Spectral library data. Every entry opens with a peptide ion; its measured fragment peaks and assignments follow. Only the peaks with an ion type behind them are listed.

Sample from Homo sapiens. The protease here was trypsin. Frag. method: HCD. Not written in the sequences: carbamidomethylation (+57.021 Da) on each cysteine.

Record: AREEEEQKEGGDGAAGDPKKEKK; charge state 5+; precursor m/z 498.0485
101.072	8	imm. Q
102.055	19	imm. E
129.066	13	internal GA
129.103	41	y1-H2O
130.087	8	y1-NH3
143.082	3	internal AA
147.113	17	y1
173.056	4	internal GD
211.119	5	b2-NH3
226.155	8	internal PK
228.146	6	b2
244.093	13	internal EGG
275.208	11	y2
308.140	5	b5^2
334.198	8	y9^3
357.189	5	b3
370.245	23	y6-H2O^2
372.662	3	b6^2
379.251	100	y6^2
386.240	4	y3-H2O
456.270	4	y8-H2O^2
465.275	35	y8^2
483.293	5	internal PKKE
486.232	21	b4
491.789	16	y9-H2O^2
500.794	90	y9^2
532.347	6	y4
536.312	10	y10^2
544.237	5	internal REEE
564.823	12	y11^2
565.261	5	b9^2
593.771	5	b10^2
597.263	8	b5-H2O
611.388	7	internal PKKEK
615.274	27	b5
660.440	3	y5
670.790	7	b12-H2O^2
679.797	17	b12^2
699.302	13	b13-H2O^2
708.306	20	b13^2
726.309	5	b6-H2O
734.820	10	b14-H2O^2
743.824	8	b14^2
744.319	19	b6
757.494	9	y6
854.364	3	b7-H2O
872.376	22	b7
Reliability: firm, 99%